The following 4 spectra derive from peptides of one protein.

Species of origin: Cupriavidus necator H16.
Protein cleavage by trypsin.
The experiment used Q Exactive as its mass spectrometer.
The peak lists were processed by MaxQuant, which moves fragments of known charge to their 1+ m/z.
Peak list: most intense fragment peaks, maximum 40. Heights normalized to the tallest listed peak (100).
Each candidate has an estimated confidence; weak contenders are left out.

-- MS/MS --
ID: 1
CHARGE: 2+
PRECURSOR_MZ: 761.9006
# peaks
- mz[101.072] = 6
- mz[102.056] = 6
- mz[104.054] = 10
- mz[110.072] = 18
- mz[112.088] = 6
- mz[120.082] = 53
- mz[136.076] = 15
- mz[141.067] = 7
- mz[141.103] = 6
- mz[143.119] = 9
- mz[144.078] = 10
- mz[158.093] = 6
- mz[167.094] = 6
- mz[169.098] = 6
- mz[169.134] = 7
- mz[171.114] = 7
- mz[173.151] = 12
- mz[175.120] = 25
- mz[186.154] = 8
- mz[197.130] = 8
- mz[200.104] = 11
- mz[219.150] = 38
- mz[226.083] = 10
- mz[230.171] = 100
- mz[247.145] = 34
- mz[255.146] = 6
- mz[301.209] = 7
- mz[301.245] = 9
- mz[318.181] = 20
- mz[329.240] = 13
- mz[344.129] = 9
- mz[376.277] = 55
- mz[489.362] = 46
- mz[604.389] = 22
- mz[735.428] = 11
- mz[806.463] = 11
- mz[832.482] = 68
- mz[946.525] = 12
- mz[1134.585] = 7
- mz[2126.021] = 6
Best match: FVAAGMNPMDLK(tmt), very high, 99%
Marked peaks:
104.054	M immonium
120.082	F immonium
143.119	int. VA-CO
171.114	int. VA
200.104	int. AAG
219.150	a2
230.171	whole tag
247.145	b2
318.181	b3
344.129	int. PMD
376.277	y1
489.362	y2
604.389	y3
735.428	y4
832.482	y5
946.525	y6
1134.585	y8

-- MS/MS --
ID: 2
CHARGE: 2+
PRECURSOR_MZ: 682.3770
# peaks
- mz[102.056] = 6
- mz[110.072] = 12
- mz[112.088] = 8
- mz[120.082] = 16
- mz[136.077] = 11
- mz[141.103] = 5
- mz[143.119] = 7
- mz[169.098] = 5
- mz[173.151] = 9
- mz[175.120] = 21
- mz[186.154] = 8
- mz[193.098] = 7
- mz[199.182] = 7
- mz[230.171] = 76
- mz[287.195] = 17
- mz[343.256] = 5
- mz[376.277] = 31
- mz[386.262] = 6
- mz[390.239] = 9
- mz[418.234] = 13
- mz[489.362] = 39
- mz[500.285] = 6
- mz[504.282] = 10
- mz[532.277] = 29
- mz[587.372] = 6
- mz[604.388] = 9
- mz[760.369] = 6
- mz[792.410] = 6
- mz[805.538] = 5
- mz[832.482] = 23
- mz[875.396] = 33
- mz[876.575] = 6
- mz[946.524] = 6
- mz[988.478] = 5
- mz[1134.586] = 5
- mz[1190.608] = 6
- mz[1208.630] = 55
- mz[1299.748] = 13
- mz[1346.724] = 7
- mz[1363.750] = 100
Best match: (tmt)-GMNPMDLK(tmt), very high, 99%
Marked peaks:
230.171	whole tag
287.195	b1
376.277	y1
390.239	a2
418.234	b2
489.362	y2
504.282	a3
532.277	b3
604.388	y3
760.369	b5
832.482	y5
875.396	b6
946.524	y6
988.478	b7
1363.750	p

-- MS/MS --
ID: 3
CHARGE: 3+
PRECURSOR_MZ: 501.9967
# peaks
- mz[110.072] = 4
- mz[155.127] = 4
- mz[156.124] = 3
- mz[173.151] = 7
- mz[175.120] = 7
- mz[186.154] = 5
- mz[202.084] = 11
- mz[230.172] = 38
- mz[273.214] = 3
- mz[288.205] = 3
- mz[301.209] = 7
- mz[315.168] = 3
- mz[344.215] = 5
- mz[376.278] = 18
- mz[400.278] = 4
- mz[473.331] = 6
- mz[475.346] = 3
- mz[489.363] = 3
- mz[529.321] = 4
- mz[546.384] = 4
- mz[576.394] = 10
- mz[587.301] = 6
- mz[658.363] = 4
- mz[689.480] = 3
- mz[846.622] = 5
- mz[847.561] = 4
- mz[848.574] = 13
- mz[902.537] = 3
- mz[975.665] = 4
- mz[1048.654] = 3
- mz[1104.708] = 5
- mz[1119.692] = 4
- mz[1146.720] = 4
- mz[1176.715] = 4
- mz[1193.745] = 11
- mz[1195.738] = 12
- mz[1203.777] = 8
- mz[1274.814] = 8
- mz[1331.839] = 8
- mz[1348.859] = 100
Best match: (tmt)-AVEELK(tmt)K(tmt), very high, 99%
Marked peaks:
230.172	whole tag
273.214	a1
301.209	b1
376.278	y1
400.278	b2
529.321	b3
658.363	b4
846.622	y3
975.665	y4
1104.708	y5
1203.777	y6

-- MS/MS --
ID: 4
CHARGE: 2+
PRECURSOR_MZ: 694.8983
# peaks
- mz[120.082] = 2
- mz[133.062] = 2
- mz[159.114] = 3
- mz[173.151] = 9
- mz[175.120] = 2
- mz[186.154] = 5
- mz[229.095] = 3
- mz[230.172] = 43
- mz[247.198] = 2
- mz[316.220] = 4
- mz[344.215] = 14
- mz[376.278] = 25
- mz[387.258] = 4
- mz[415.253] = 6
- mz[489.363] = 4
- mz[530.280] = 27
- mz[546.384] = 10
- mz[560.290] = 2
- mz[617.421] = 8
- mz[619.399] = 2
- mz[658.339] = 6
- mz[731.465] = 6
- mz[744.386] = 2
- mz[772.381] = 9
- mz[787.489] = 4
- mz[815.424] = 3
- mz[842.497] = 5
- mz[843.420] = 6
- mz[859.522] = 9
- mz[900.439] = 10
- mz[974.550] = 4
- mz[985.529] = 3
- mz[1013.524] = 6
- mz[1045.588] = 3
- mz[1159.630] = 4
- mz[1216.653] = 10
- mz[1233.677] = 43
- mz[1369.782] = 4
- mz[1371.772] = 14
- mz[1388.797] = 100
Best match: (tmt)-NADQNAGIK(tmt), very high, 99%
Marked peaks:
230.172	whole tag
316.220	a1
344.215	b1
376.278	y1
387.258	a2
415.253	b2
489.363	y2
530.280	b3
546.384	y3
617.421	y4
658.339	b4
731.465	y5
744.386	a5
772.381	b5
815.424	a6
842.497	y6-NH3
843.420	b6
859.522	y6
900.439	b7
974.550	y7
985.529	a8
1013.524	b8
1045.588	y8
1388.797	p

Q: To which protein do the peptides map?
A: Chaperonin GroEL (groEL, Q0KDR7).

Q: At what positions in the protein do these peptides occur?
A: FVAAGMNPMDLK (106-117), GMNPMDLK (110-117), AVEELKK (127-133), NADQNAGIK (433-441).

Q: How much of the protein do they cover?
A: Coverage = 28/547 residues = 5%.